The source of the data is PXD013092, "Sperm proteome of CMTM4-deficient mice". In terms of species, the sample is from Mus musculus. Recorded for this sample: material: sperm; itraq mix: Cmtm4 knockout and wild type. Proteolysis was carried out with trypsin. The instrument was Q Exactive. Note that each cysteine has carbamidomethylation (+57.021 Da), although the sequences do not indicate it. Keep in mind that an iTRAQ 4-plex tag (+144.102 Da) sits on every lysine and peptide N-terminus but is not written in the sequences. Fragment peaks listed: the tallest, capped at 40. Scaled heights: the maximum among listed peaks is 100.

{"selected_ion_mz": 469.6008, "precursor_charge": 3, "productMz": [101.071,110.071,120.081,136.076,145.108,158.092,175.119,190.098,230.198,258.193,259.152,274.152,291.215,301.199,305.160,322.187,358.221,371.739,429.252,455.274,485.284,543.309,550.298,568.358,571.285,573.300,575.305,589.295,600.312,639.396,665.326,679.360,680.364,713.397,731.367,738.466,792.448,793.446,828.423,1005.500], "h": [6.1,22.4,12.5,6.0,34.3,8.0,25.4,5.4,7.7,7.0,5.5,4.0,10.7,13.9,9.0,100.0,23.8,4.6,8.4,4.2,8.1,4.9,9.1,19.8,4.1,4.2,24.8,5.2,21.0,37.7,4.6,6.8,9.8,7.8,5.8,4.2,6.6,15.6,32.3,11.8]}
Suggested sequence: IPKDDLDFR (99%)
Chemical formula: C58[13C]6H103N15[15N]2O18; Calculated monoisotopic mass: 1405.7809 Da; Cleavages seen: 5 of 8; Organism: Mus musculus; Measured neutral mass: 1405.781 Da
Assignments: 120.081 [imm(F)], 145.108 [cleaved tag], 158.092 [y1-NH3+], 175.119 [y1+], 230.198 [a1+], 258.193 [b1+], 305.160 [y2-NH3+], 322.187 [y2+], 371.739 [b4++], 429.252 [b5++], 485.284 [int(PKD)], 543.309 [b7++], 550.298 [y4+], 575.305 [y8++], 600.312 [int(PKDD)], 665.326 [y5+], 713.397 [int(PKDDL)], 828.423 [int(PKDDLD)]